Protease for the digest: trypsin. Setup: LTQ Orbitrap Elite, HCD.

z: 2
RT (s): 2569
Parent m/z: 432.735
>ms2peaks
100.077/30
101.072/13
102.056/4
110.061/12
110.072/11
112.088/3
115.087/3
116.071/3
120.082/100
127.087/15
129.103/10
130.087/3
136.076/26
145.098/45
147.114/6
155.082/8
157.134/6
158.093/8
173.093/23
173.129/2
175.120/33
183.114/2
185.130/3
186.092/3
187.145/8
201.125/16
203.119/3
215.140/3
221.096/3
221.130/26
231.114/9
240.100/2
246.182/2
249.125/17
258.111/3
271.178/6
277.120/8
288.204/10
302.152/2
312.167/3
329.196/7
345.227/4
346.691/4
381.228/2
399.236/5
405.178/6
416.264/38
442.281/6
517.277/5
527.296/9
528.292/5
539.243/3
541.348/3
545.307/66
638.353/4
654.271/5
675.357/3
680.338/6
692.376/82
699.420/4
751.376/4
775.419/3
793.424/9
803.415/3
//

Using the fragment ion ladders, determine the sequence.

The 2+ precursor at m/z 432.735 corresponds to a neutral mass of 863.455 Da.

y ions: C-terminus first, starting mass water plus a proton (19.018):
y1 175.120: +156.102 = R
y2 288.204: +113.084 = L/I
y3 416.264: +128.060 = Q
y4 545.307: +129.043 = E
y5 692.376: +147.069 = F
y6 793.424: +101.048 = T
The gap from the last y ion to the whole peptide (MH+) is 71.04, which corresponds to A

matched_peptide = ATFEQLR; calculated_mass = 863.450 Da. The mass differences alone cannot distinguish L from I.

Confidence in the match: 0.99
Matched peaks:
120.082 immonium F
692.376 y5
545.307 y4
145.098 a2
416.264 y3
175.120 y1
221.130 int. TF-CO
173.093 b2
249.125 int. TF
101.072 immonium Q
288.204 y2
231.114 int. TF-H2O
793.424 y6
527.296 y4-H2O
277.120 int. FE
158.093 y1-NH3
155.082 b2-H2O
271.178 y2-NH3
405.178 int. FEQ
399.236 y3-NH3
102.056 immonium E
346.691 y5++
775.419 y6-H2O
258.111 int. EQ
112.088 immonium R-NH3
302.152 b3-H2O
240.100 int. EQ-H2O
Probable co-eluting peptide: YGTVLPGR (2+), giving y3 329.196, y4 442.281, y5 541.348, y7 699.420